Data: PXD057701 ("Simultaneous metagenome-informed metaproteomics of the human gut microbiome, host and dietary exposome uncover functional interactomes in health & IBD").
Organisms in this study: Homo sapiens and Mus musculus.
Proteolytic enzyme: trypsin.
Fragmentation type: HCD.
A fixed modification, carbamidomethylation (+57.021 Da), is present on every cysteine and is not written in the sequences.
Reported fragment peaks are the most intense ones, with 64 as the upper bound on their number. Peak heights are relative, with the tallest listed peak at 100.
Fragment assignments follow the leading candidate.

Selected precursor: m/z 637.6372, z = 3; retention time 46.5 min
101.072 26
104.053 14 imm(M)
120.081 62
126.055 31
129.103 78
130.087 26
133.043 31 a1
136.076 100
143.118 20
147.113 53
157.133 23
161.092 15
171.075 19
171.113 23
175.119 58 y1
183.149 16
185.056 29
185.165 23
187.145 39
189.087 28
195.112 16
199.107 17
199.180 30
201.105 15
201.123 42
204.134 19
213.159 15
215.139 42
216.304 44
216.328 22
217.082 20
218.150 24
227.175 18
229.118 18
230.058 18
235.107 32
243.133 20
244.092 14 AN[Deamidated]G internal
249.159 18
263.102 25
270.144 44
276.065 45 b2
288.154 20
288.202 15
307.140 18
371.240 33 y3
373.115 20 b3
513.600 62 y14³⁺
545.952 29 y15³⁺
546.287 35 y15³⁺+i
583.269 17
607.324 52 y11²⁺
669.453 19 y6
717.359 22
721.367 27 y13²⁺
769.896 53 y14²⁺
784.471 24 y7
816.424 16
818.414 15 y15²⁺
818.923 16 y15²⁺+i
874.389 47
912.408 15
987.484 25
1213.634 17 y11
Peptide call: CDPPPMPTCAN[Deamidated]GLKPVR (high, 98%)
Formula: C80H131N23O25S3; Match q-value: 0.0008; Source protein: Mucin-2 (Muc2, Q80Z19); Position in protein: 3849-3865; Taxon: Mus musculus; Precursor neutral mass: 1909.890 Da; Order not fixed by the main ion series: C1-D2, P5-M6, P7-A10, G12-K14, P15-V16